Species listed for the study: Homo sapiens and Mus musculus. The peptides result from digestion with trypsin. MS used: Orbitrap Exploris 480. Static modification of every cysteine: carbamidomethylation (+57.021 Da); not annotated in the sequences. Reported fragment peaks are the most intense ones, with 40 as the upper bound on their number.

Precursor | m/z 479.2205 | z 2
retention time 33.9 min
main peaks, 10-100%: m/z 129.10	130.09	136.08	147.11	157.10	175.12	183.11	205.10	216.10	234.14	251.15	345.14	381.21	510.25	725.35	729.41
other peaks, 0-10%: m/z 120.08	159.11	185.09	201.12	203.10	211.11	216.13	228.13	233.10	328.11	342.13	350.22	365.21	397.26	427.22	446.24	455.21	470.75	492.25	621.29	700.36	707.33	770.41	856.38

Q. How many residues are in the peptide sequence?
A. Length: 8 residues.

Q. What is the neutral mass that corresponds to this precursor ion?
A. Evaluating 2 × (m/z − 1.00728) gives 956.426 Da.

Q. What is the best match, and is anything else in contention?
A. TMSQEFSK (confidence 99%)

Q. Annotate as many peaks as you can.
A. 205.10: a2+, 725.35: y6+, 129.10: y1-H2O+, 345.14: SQE internal, 147.11: y1+, 381.21: y3+, 234.14: y2+, 130.09: y1-NH3+, 510.25: y4+, 120.08: imm. F, 233.10: b2+, 216.13: y2-H2O+, 492.25: y4-H2O+, 856.38: y7+, 621.29: y5-NH3+, 707.33: y6-H2O+

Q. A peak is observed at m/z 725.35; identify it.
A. Assignment for m/z 725.35: y6+, i.e. the last 6 residues (SQEFSK), charge 1+.

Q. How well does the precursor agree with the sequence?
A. The calculated m/z is 479.2209, so the error is -0.9 ppm.

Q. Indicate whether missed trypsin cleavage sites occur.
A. No missed sites.

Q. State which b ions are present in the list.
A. b2.